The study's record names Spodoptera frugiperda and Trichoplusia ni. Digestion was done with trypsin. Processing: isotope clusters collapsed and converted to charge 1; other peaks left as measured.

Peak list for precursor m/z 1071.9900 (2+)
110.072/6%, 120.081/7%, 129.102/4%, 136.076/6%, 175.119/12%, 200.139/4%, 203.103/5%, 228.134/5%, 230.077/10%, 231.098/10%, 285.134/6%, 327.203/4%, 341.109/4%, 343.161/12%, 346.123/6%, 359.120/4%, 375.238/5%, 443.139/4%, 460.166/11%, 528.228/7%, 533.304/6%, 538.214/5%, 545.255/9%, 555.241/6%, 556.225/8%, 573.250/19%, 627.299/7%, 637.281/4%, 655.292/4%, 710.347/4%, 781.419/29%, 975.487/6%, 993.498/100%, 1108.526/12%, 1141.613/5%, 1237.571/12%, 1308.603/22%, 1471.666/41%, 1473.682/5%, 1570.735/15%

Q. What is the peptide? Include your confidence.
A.
* TEDNLVYAEDPDTFGTLSR (prob. 0.99)

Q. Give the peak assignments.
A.
- F immonium, 120.081
- Y immonium, 136.076
- y1, 175.119
- internal NL-CO, 200.139
- a2, 203.103
- internal NL, 228.134
- internal DN, 230.077
- b2, 231.098
- internal NLV, 327.203
- internal EDN-H2O, 341.109
- internal DNL, 343.161
- b3, 346.123
- internal EDN, 359.120
- y3, 375.238
- b4-NH3, 443.139
- b4, 460.166
- y5, 533.304
- a5, 545.255
- b5-H2O, 555.241
- b5-NH3, 556.225
- b5, 573.250
- b6-NH3, 655.292
- y7, 781.419
- y9-H2O, 975.487
- y9, 993.498
- y10, 1108.526
- y11, 1237.571
- y12, 1308.603
- y13, 1471.666
- y14, 1570.735